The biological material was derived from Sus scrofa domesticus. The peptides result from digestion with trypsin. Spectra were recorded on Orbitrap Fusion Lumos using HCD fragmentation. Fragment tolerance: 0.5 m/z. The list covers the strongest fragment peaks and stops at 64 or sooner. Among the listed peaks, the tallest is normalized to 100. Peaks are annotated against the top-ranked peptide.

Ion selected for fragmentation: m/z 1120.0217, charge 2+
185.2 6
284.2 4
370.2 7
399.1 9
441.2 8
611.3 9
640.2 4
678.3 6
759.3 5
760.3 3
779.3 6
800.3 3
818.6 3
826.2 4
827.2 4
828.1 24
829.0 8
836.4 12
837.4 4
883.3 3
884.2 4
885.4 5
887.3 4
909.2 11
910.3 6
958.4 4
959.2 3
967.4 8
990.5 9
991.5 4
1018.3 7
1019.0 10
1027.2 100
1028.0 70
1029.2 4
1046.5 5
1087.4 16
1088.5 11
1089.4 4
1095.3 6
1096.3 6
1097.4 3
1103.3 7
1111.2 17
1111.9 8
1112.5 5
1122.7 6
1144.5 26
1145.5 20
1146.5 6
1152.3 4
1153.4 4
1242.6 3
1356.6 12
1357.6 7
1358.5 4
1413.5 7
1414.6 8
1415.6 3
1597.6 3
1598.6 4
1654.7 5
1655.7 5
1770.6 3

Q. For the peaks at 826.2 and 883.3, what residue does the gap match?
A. Delta = 57.1; match: glycine (G) (residue mass 57.0).

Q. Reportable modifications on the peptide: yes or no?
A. Yes (a heavy SILAC label on R24).

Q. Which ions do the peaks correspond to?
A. 370.2 [y3]; 441.2 [y4]; 611.3 [y6]; 836.4 [y8]; 990.5 [y10]; 1087.4 [y11]; 1144.5 [y12]; 1356.6 [y14]; 1413.5 [y15]; 1597.6 [y17]; 1654.7 [y18]; 828.1 [y18++]; 885.4 [y19++]; 1027.2 [y22++]; 284.2 [b3]; 826.2 [b9]; 883.3 [b10]; 1095.3 [b12]; 1152.3 [b13]; 1242.6 [y13-NH3]; 1770.6 [a20]; 1111.2 [precursor-H2O++]; 837.4 [y8 isotope]; 991.5 [y10 isotope]; 1088.5 [y11 isotope]; 1145.5 [y12 isotope]; 1357.6 [y14 isotope]; 1414.6 [y15 isotope]; 1598.6 [y17 isotope]; 1655.7 [y18 isotope]

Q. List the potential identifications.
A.
1. GEPGEDGPSGPDGPPGPQGLAGQR(+10.01) [firm, 99%]